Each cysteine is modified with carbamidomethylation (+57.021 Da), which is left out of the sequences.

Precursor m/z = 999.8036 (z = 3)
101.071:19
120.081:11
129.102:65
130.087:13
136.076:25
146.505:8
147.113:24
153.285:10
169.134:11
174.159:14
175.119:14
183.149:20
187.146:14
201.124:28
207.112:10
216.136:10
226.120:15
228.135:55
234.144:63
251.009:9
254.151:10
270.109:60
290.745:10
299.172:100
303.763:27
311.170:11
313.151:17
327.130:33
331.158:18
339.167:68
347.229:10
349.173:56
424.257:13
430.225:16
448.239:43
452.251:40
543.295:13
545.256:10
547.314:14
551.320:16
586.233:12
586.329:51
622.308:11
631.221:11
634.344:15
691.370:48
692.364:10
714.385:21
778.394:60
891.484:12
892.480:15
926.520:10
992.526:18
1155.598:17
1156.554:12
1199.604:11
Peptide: LNALMGGGGACGSGPGDIADAYTLSGSVVDSK - 90%
Modifications: only the fixed ones; Molecular formula: C124H201N35O47S2; Calculated mass: 2996.3856 Da; Mass error: +1.1 ppm; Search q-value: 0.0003; Taxon: Drosophila melanogaster; Neutral mass: 2996.389 Da
Fragment ions: 129.102 = y1-H2O, 130.087 = y1-NH3, 136.076 = Y immonium, 147.113 = y1, 201.124 = int LS, 216.136 = y2-H2O, 228.135 = b2, 234.144 = y2, 270.109 = int PGD, 299.172 = b3, 327.130 = int GPGD, 331.158 = y3-H2O, 349.173 = y3, 430.225 = y4-H2O, 448.239 = y4, 543.295 = b5, 547.314 = y5, 634.344 = y6, 691.370 = y7, 778.394 = y8, 891.484 = y9, 992.526 = y10, 1155.598 = y11

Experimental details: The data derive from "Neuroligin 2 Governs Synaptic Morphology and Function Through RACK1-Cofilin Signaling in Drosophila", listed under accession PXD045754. Biological source: Drosophila melanogaster. Recorded for this sample: extract: affinity pull-down. Proteolysis was carried out with trypsin. Which instrument and fragmentation? Q Exactive and HCD.